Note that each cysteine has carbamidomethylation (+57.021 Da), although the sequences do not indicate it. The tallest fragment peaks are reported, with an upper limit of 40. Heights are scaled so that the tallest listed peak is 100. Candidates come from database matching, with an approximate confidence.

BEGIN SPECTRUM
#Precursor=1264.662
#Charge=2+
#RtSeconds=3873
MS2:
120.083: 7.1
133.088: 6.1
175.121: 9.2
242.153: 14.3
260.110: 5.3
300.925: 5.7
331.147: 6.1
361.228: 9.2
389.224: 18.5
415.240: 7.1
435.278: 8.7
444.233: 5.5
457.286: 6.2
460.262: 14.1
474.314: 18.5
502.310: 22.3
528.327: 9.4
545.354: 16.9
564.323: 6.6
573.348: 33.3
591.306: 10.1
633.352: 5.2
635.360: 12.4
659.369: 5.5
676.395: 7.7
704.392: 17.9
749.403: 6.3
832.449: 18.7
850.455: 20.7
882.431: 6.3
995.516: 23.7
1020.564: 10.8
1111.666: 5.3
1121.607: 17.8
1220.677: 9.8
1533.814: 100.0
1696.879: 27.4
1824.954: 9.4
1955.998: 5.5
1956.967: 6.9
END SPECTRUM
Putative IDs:
1) AGLFLAMQYPSEVTGITNAEFIR, probability 99%
Matched intensity: 83% | Protein match: Fe-S cluster assembly ATPase SufC (sufC, A0A291KH10) | Protein's organism: Brochothrix thermosphacta | Precursor neutral mass: 2527.309 Da
What each peak is: 175.121 y1+ +R | 435.278 y3+ +FI | 564.323 y4+ +E | 635.360 y5+ +A | 749.403 y6+ +N | 850.455 y7+ +T | 1020.564 y9+ +GI | 1121.607 y10+ +T | 1220.677 y11+ +V | 1533.814 y14+ +PSE | 1696.879 y15+ +Y | 1824.954 y16+ +Q | 242.153 b3+ +AGL | 389.224 b4+ +F | 502.310 b5+ +L | 573.348 b6+ +A | 704.392 b7+ +M | 832.449 b8+ +Q | 995.516 b9+ +Y | 361.228 a4+ | 474.314 a5+ | 545.354 a6+ | 676.395 a7+ | 260.110 int MQ | 331.147 int AMQ | 444.233 int LAMQ | 120.083 imm. F

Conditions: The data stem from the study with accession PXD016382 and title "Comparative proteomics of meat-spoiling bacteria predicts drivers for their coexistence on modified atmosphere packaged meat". Recorded for this sample: material: bacterial cells; medium: meat simulation medium; time: exponential growth phase. Cleaved with trypsin. Run on Q Exactive HF-X, fragmented with HCD.